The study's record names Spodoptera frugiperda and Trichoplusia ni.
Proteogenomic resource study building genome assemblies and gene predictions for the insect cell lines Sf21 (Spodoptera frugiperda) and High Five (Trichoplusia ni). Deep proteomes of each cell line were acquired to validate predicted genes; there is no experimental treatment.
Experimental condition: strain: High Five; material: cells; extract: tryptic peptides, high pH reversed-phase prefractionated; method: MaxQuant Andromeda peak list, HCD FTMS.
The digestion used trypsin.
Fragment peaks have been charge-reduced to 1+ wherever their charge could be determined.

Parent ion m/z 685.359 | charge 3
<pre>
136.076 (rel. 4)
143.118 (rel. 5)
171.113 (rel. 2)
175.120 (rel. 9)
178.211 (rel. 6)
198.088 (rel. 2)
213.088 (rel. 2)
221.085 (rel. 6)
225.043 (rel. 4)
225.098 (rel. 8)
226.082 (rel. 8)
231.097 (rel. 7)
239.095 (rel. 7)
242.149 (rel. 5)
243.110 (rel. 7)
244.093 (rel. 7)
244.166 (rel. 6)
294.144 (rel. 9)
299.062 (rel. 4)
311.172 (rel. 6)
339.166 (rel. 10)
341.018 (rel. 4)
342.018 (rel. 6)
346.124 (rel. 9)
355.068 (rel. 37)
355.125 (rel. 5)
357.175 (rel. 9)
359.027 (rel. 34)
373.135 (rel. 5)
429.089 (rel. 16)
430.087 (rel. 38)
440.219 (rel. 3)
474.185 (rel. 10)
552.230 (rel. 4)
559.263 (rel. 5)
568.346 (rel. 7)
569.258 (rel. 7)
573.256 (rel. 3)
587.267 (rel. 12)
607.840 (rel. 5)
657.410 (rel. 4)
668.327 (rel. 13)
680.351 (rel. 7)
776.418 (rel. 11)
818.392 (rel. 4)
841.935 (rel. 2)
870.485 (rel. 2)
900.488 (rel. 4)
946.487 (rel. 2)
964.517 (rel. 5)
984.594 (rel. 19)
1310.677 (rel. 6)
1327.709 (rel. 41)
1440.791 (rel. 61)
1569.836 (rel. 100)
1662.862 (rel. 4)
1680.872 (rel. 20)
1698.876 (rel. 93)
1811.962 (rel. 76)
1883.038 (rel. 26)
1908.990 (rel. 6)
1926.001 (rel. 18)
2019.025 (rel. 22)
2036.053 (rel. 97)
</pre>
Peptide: QNLEEINNDREALNILR (99%)
Calculated mass: 2053.0552 Da
Explained intensity: 51%
Cleavages seen: 8 of 16
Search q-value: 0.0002
From protein: Centromere-associated protein E-like isoform X1 (LOC113505257, A0A7E5WSC0)
Protein's organism: Trichoplusia ni
Measured neutral mass: 2053.055 Da
Order not fixed by the main ion series: N7-D9, R10-L16
Identified fragments:
1569.836 → y13+
1698.876 → y14+
1811.962 → y15+
1440.791 → y12+
1327.709 → y11+
1680.872 → y14-H2O+
984.594 → y8+
1926.001 → y16+
776.418 → y13-H2O++
339.166 → b3-NH3+
175.120 → y1+
357.175 → internal NLE
225.098 → b2-H2O+
226.082 → b2-NH3+
243.110 → b2+
1908.990 → y16-NH3+
1310.677 → y11-NH3+
818.392 → b14-H2O++